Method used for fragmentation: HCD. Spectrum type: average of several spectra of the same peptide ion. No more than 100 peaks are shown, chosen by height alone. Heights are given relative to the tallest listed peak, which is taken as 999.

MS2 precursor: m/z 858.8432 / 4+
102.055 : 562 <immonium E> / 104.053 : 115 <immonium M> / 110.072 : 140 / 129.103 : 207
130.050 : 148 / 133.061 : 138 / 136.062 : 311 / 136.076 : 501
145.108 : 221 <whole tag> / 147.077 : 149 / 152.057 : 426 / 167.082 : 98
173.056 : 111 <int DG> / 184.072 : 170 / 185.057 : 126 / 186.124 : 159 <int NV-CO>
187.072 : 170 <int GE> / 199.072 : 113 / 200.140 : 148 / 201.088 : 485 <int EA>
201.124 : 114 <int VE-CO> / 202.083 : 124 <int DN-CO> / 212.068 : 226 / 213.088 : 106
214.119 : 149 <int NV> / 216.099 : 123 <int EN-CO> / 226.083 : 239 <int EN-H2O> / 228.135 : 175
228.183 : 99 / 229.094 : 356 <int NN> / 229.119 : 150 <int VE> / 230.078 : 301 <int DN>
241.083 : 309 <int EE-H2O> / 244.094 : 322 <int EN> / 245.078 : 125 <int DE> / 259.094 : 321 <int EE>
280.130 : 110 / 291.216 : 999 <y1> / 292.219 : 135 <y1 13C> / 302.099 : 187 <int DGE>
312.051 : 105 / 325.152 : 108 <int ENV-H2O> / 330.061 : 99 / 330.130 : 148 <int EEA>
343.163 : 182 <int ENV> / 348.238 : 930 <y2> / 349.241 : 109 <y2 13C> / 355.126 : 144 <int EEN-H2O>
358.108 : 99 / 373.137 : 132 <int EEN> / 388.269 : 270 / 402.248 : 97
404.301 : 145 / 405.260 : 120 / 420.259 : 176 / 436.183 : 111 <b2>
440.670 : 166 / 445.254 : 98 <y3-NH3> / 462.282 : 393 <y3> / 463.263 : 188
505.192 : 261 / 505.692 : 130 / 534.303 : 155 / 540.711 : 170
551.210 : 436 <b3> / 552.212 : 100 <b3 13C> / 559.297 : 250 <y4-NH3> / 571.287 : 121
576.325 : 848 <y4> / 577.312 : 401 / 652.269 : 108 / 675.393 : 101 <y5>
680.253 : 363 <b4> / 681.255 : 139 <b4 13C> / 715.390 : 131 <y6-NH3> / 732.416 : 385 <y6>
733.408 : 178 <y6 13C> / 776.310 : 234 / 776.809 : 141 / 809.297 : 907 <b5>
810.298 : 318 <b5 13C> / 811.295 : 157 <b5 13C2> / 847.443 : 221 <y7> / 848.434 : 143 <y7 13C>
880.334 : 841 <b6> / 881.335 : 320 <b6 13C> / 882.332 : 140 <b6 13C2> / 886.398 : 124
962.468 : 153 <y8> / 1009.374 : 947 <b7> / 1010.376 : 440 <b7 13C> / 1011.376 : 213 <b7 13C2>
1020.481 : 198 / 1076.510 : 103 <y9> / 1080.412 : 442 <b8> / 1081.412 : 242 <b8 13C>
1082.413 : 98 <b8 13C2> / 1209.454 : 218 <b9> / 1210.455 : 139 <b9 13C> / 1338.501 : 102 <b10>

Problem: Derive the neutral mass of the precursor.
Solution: By the relation M = (m/z − 1.00728) × 4, M is 3431.344 Da.

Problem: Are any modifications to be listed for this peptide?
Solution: Modified: yes (an iTRAQ 4-plex tag on the N-terminus, carbamidomethylation on C2 and an iTRAQ 4-plex tag on K28).

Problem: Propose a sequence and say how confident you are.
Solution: [iTRAQ4plex]-MC[Carbamidomethyl]DEEAEAEENVEMDGEEDNDDGVNNGK[iTRAQ4plex], probability 0.99

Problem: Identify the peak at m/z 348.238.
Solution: For m/z 348.238, the assignment is y2: the last 2 residues (GK), charge 1+.

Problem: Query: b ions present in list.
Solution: b2, b3, b4, b5, b6, b7, b8, b9 and b10.

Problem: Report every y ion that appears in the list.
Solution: y1, y2, y3, y4, y5, y6, y7, y8 and y9.